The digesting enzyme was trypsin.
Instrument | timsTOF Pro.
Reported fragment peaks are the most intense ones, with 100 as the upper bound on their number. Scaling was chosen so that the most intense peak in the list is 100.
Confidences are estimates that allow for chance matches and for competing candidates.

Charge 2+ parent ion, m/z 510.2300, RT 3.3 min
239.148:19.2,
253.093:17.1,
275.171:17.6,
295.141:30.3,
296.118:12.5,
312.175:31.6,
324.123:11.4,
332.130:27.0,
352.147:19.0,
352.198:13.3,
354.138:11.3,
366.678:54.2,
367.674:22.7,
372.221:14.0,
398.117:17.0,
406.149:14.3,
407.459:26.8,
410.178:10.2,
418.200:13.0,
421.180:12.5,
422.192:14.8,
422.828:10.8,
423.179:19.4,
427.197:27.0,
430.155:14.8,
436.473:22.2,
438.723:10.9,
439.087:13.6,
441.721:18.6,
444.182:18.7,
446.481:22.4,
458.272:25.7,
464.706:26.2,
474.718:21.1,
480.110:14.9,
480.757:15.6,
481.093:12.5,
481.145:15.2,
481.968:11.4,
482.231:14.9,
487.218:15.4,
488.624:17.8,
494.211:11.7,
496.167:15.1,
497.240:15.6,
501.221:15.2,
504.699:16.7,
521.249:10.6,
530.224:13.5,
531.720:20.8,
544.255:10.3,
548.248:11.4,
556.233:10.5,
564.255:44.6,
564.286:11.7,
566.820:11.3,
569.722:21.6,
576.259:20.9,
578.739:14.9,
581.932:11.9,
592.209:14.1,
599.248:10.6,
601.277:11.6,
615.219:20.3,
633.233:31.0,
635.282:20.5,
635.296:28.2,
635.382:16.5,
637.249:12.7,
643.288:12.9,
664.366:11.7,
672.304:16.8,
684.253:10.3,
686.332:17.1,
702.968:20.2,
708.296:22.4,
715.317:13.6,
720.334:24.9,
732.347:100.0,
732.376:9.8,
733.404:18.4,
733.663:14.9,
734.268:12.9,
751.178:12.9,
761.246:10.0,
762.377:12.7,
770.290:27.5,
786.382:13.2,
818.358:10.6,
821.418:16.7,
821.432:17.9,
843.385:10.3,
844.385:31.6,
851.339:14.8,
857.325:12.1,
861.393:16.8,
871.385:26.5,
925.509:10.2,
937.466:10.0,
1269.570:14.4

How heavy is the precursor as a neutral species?
A neutral mass of 1018.445 Da follows from (m/z − 1.00728) × 2.

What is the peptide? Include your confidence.
  ASEPAHDHR: 0.99

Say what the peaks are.
* 312.175 = y2
* 366.678 = y6++
* 410.178 = y3-NH3
* 421.180 = internal PAHD
* 422.192 = y7-H2O++
* 423.179 = b8++
* 427.197 = y3
* 474.718 = y8++
* 501.221 = precursor-H2O++
* 564.255 = y4
* 635.296 = y5
* 708.296 = b7
* 715.317 = y6-NH3
* 732.347 = y6
* 843.385 = y7-H2O
* 861.393 = y7

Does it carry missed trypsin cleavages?
No site was missed.

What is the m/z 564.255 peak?
The peak at m/z 564.255 is assigned to y4, which represents the last 4 residues (HDHR), charge 1+.

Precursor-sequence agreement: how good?
Theoretical m/z 510.2363; mass error -12.4 ppm.

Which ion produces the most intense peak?
Ion y6 is the peak at m/z 732.347: the last 6 residues (PAHDHR), charge 1+.